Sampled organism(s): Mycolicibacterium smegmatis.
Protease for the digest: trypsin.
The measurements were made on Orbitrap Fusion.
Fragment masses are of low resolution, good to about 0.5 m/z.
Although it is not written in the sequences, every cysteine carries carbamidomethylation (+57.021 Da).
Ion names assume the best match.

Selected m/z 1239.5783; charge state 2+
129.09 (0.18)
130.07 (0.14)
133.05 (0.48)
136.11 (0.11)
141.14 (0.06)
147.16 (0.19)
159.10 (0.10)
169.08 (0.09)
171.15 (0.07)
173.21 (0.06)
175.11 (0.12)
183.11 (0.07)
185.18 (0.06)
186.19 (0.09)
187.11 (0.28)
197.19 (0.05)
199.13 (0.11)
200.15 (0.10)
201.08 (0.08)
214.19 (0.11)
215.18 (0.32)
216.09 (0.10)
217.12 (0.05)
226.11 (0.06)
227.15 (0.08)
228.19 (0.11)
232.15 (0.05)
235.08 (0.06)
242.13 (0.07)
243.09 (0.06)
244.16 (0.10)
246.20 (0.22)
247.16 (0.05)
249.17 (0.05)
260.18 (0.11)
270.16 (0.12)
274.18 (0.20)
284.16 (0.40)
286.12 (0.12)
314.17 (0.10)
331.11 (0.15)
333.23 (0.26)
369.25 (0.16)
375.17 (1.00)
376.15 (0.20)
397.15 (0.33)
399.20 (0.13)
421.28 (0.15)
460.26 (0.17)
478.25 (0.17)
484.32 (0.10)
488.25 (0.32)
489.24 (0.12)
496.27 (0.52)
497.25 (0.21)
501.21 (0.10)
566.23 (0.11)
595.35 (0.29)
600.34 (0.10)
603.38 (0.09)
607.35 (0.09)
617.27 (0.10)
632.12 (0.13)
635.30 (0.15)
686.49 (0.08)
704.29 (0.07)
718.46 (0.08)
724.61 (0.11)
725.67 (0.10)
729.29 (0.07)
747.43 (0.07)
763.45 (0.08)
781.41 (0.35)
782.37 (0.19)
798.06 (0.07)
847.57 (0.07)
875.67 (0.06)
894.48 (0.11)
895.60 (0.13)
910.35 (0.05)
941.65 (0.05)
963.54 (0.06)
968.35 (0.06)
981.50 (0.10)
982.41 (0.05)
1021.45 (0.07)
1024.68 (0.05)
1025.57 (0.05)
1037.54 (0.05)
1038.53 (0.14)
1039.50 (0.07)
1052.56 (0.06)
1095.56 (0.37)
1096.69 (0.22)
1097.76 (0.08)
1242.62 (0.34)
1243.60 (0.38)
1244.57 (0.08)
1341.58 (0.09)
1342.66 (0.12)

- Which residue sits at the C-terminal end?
  The residue is lysine (K).

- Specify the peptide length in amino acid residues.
  It has 23 residues.

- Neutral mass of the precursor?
  By the relation M = (m/z − 1.00728) × 2, M is 2477.142 Da.

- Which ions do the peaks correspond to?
  129.09: y1-H2O
136.11: Y immonium
147.16: y1
187.11: a2
197.19: b2-H2O
215.18: b2
333.23: y3
375.17: b3
376.15: b3 isotope
460.26: a4
478.25: y4-H2O
488.25: b4
489.24: b4 isotope
496.27: y4
497.25: y4 isotope
595.35: y5
607.35: a5
617.27: b5-H2O
635.30: b5
704.29: b6-H2O
781.41: y7
782.37: y7 isotope
894.48: y8
963.54: y9-H2O
981.50: y9
982.41: y9 isotope
1021.45: y10-NH3
1038.53: y10
1039.50: y10 isotope
1052.56: y20++
1095.56: y11
1096.69: y11 isotope
1242.62: y12
1341.58: y13

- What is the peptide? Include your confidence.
  DVCIFSQDATVFGGSLGEVYGEK
Assignment confidence: confident, 99%